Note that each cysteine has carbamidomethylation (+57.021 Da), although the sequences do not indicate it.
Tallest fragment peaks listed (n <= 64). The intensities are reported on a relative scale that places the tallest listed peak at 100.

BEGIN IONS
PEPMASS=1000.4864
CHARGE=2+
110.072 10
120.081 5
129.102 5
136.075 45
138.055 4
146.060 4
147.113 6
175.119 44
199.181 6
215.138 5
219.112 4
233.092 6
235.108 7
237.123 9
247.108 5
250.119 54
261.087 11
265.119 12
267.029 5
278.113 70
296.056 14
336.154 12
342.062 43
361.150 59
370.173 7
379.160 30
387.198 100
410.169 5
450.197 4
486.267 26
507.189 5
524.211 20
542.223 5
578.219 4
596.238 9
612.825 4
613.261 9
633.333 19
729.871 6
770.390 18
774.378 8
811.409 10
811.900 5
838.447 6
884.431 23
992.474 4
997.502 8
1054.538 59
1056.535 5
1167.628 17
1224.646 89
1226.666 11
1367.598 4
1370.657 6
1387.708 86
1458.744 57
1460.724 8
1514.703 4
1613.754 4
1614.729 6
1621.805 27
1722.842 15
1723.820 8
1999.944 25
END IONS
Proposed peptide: NYTYAYGLGLNHFVPDR (confidence 99%)
Modifications: none; Chemical formula: C93H130N24O26; Monoisotopic mass: 1998.9588 Da; Precursor mass error: -0.3 ppm; Share of listed intensity explained: 82%; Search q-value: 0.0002; Protein match: Retinoid isomerohydrolase (rpe65a, Q6PBW5); Protein's organism: Danio rerio; Measured neutral mass: 1998.958 Da
Interpreted peaks: 110.07: Imm-H, 120.08: Imm-F, 136.08: Imm-Y, 175.12: y1, 235.11: int YA, 237.12: int YT-28, 247.11: int YT-18, 250.12: a2, 261.09: b2-17, 265.12: int YT, 278.11: b2, 336.15: int TYA, 361.15: b3-18, 370.17: y3-17, 379.16: b3, 387.20: y3, 486.27: y4, 524.21: b4-18, 542.22: b4, 596.24: b5-17, 612.83: y11^2, 613.26: b5, 633.33: y5, 729.87: y13^2, 770.39: y6, 811.41: y14^2, 884.43: y7, 1054.54: y9, 1167.63: y10, 1224.65: y11, 1387.71: y12, 1458.74: y13, 1514.70: b13, 1613.75: b14, 1621.81: y14, 1722.84: y15

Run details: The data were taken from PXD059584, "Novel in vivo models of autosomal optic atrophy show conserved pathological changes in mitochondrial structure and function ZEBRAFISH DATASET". The biological source of the sample is Danio rerio. 25 larval heads lysed in LYSE buffer with beads and sonication; iST kit (PreOmics) digestion; C18 nano-LC (Ultimate 3000 RSLCnano) on Q Exactive, HCD; MaxQuant label-free quantification. Sample conditions: material: larval heads. The digestion used trypsin. Data were collected on Q Exactive. Charge deconvolution was applied to those fragments whose charge was readable.